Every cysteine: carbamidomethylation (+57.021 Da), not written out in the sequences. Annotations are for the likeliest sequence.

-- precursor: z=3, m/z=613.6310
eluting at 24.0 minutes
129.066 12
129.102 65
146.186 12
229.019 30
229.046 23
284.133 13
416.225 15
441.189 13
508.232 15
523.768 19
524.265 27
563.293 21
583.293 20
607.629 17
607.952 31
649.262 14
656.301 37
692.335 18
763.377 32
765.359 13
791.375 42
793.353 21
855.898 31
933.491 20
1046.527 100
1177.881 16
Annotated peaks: 416.225: y4, 563.293: y5, 692.335: y6, 763.377: y7, 933.491: y9, 1046.527: y10, 523.768: y10++, 791.375: y15++, 855.898: y16++, 656.301: b6, 793.353: b7, 583.293: y11-H2O++, 607.629: prec-H2O+++, 607.952: prec-NH3+++
First choice: KESSSHHP(+15.99)GIAEFPSRG (very likely)
Precursor error: +0.2 ppm | Explained intensity: 63% | From protein: Fibrinogen alpha chain (FGA, P02671) | Protein's organism: Homo sapiens | Precursor neutral mass: 1837.871 Da | Order taken from the database: S3-H6, G9-I10, P14-G17

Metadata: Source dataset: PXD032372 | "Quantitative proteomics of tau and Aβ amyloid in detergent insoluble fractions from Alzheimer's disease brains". Material from Homo sapiens was analysed. Sample details: material: frontal cortex; clinical group: Alzheimer's disease. The sample was digested using Lys-N. Acquisition: HCD on Orbitrap Eclipse.